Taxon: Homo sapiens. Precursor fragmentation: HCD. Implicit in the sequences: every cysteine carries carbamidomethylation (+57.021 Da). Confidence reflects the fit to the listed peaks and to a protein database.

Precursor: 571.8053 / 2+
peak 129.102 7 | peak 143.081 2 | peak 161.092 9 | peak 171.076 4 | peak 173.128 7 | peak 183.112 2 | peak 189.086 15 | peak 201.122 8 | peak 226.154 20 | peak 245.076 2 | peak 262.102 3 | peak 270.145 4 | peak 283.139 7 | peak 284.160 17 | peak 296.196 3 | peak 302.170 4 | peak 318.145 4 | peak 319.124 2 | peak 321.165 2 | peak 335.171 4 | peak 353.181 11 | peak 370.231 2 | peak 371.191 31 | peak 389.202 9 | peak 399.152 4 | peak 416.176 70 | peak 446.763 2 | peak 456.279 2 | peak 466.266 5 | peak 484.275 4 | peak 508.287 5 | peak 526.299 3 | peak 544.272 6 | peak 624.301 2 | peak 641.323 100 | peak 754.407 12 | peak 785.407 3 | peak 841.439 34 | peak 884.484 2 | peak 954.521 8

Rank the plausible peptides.
1. TSISIPKPGQD, almost certain

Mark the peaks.
a_2+ at 161.092, b_2-H2O+ at 171.076, internal-SI-CO at 173.128, internal-SI-H2O at 183.112, b_2+ at 189.086, internal-SI at 201.122, internal-PK at 226.154, y_2-NH3+ at 245.076, y_2+ at 262.102, internal-PGQ at 283.139, b_3-H2O+ at 284.160, b_3+ at 302.170, y_3+ at 319.124, y_6++ at 321.165, b_4-H2O+ at 371.191, b_4+ at 389.202, y_4-NH3+ at 399.152, y_4+ at 416.176, b_5-H2O+ at 484.275, internal-PKPGQ at 508.287, y_5+ at 544.272, y_6-NH3+ at 624.301, y_6+ at 641.323, y_7+ at 754.407, y_8+ at 841.439, y_9+ at 954.521